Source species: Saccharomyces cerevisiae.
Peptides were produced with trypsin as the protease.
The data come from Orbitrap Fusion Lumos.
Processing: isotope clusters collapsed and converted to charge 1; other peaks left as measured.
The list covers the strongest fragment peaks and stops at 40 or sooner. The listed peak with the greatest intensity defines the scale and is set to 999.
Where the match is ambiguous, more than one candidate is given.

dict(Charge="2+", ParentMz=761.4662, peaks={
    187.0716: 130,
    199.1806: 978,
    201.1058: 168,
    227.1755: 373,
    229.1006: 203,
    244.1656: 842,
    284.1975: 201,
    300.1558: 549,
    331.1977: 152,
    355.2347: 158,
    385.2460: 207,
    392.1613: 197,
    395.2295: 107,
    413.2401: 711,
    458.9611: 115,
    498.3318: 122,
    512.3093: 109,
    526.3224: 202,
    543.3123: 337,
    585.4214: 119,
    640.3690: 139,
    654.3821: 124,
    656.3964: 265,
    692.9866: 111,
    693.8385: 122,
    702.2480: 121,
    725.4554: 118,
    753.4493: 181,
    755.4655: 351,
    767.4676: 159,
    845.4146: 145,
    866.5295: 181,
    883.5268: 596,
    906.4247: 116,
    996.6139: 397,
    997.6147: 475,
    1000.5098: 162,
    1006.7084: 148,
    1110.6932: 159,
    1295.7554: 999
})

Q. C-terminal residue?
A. Lysine, symbol K.

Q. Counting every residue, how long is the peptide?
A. Its length is 14 residues.

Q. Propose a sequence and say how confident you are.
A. LLGELLQVLAEVPK
Certainty: 99%

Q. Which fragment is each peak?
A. y2+ +PK 244.1656; y5+ +AEV 543.3123; y6+ +L 656.3964; y7+ +V 755.4655; y8+ +Q 883.5268; y9+ +L 996.6139; y12+ +GEL 1295.7554; b2+ +LL 227.1755; b3+ +G 284.1975; b4+ +E 413.2401; b5+ +L 526.3224; b7+ +LQ 767.4676; b8+ +V 866.5295; b4-H2O+ 395.2295; a2+ 199.1806; a4+ 385.2460; a5+ 498.3318; internal GE 187.0716; internal LGE 300.1558; internal LLQ 355.2347; y9+ iso1 997.6147